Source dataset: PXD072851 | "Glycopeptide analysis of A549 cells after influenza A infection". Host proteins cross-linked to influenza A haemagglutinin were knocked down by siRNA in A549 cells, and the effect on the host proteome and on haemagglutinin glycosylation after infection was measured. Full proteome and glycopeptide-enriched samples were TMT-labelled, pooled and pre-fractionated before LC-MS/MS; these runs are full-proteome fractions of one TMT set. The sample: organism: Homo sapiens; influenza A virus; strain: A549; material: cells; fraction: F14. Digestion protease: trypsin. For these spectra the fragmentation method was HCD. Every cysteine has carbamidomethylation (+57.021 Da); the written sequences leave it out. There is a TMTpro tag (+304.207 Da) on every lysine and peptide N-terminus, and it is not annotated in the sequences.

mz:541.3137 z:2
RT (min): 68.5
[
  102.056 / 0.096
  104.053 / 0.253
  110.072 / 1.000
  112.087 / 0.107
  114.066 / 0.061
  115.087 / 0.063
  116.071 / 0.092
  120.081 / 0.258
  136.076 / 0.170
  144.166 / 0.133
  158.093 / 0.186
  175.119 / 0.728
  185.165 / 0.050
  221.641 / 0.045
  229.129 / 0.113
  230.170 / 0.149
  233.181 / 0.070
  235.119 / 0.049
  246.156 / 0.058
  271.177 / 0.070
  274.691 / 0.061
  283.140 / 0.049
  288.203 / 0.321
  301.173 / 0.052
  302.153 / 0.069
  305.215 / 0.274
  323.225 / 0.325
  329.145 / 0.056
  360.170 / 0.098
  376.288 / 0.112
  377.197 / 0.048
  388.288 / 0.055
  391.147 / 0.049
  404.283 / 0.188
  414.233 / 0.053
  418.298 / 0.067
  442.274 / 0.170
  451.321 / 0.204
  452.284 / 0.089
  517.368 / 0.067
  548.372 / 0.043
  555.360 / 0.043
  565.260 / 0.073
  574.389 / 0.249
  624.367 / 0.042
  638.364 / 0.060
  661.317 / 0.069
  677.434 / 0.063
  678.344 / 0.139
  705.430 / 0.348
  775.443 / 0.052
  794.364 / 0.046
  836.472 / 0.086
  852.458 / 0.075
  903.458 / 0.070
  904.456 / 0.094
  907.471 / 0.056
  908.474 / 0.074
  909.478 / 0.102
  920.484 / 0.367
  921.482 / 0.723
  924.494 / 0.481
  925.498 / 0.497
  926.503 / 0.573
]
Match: VLGMMAR
Conf.: very high, 99%
Lower-ranked matches: none close
Molecular formula: C40[13C]7H85N11[15N]2O11S2
Error: +1.8 ppm
Intensity explained: 32%
Order not fixed by the main ion series: none
Matched peaks: 104.053 (M immonium), 112.087 (R-NH3 immonium), 158.093 (y1-NH3), 175.119 (y1), 229.129 (y2-NH3), 246.156 (y2), 302.153 (internal LGM), 305.215 (tag ion), 360.170 (y3-NH3), 376.288 (a1), 377.197 (y3), 391.147 (internal GMMA), 404.283 (b1), 517.368 (b2), 565.260 (y5), 574.389 (b3), 661.317 (y6-NH3), 677.434 (a4), 678.344 (y6), 705.430 (b4), 836.472 (b5)